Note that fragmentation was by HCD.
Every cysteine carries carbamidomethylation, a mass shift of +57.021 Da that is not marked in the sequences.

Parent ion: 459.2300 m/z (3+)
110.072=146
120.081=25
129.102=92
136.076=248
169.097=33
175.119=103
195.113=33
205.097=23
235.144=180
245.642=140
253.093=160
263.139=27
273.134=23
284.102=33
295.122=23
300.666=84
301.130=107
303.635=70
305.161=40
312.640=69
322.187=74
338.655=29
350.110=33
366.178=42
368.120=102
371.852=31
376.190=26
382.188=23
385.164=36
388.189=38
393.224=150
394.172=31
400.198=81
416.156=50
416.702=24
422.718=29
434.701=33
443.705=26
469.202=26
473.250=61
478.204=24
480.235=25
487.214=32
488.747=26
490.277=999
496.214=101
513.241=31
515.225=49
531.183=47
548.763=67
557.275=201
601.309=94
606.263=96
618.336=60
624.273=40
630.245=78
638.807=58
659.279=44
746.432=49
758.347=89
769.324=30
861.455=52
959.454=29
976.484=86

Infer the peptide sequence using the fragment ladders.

The precursor sits at m/z 459.2300 with charge 3+, so the neutral mass is 1374.668 Da.

The y series goes from the C-terminus, and its starting value is water plus a proton (19.018):
y1 175.119: +156.101 = R
y2 322.187: +147.068 = F
y3 393.224: +71.037 = A
y4 490.277: +97.053 = P
y5 618.336: +128.059 = Q
y6 746.432: +128.096 = K
y7 861.455: +115.023 = D
y8 976.484: +115.029 = D
Step from the last y ion to MH+: 399.19 = an unread stretch

The b series is read from the N-terminus and starts from a proton (1.007):
b2 263.139: +262.132 = a gap (could be V + Y, in either order)
b3 400.198: +137.059 = H
b4 515.225: +115.027 = D
b5 630.245: +115.020 = D
b6 758.347: +128.102 = K

Partial sequence: {262.132}HDDKQPAFR.

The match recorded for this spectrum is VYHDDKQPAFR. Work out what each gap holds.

262.132 = VY (calculated 262.132)
Whole peptide: calculated 1374.668 Da, measured 1374.668.

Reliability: high
Peak labels: y1 175.119 | y2 322.187 | y3 393.224 | y4 490.277 | y4(2+) 245.642 | y5 618.336 | y6 746.432 | y7 861.455 | y8 976.484 | y8(2+) 488.747 | y9(2+) 557.275 | y9(3+) 371.852 | y10(2+) 638.807 | b2 263.139 | b3 400.198 | b4 515.225 | b5 630.245 | b6 758.347 | b7(2+) 443.705 | y2-NH3 305.161 | y4-NH3 473.250 | y5-NH3 601.309 | y7-NH3(2+) 422.718 | y8-NH3 959.454 | y8-NH3(2+) 480.235 | y9-NH3(2+) 548.763 | b3-H2O 382.188 | b7-H2O(2+) 434.701 | a2 235.144 | int. PA 169.097 | int. HD 253.093 | int. YH-CO 273.134 | int. YH 301.130 | int. HDD 368.120 | int. YHD 416.156 | int. DDKQ 487.214 | int. HDDK 496.214 | int. YHDD 531.183 | H immonium 110.072 | F immonium 120.081 | Y immonium 136.076